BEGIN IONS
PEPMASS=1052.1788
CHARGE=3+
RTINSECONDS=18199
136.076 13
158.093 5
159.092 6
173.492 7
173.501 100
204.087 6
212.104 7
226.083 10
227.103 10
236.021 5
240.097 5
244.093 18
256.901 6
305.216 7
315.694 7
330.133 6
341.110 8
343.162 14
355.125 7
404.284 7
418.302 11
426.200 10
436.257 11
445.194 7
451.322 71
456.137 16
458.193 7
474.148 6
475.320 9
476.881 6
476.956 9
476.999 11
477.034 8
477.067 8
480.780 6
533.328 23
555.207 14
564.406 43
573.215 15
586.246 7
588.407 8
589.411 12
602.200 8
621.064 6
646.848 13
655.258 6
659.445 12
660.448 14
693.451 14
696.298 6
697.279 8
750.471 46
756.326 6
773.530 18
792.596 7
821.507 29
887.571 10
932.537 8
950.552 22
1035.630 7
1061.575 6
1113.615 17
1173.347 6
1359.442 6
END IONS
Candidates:
* ENDDVVSEDLVQQDVQDLYEAGELK(+304.21) (0.90)
Elemental formula: C128[13C]7H213N31[15N]2O53 | Theoretical neutral mass: 3153.5162 Da | Explained intensity: 47% | Cleavages seen: 10 of 24 | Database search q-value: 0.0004 | Order taken from the database: E1-N2, V6-L18
Peak annotations:
y1: 451.322
y4: 750.471
y2: 564.406
y5: 821.507
y6: 950.552
b2: 244.093
y7: 1113.615
b4-H2O: 456.137
b5: 573.215
b5-H2O: 555.207
y3: 693.451
int QDV: 343.162
Y immonium: 136.076
b2-H2O: 226.083
y6-H2O: 932.537
b3-H2O: 341.110
cleaved tag: 305.216
int DVQD: 458.193
int SEDL: 445.194
b4: 474.148
int DDV: 330.133
b6-NH3: 655.258

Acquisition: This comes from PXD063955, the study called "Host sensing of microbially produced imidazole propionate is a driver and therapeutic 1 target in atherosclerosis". Sample organism: Mus musculus. The study tests whether the microbial metabolite imidazole propionate (ImP) drives atherosclerosis through the imidazoline-1 receptor in myeloid cells. Mouse bone marrow-derived macrophages and embryonic fibroblasts were treated in vitro with or without ImP (10 µM), with or without the receptor antagonist AGN192403, for 3 h, then analysed by proteomics and phosphoproteomics. The peptides result from digestion with trypsin. The mass spectrometer used was Orbitrap Fusion, with HCD as the fragmentation method.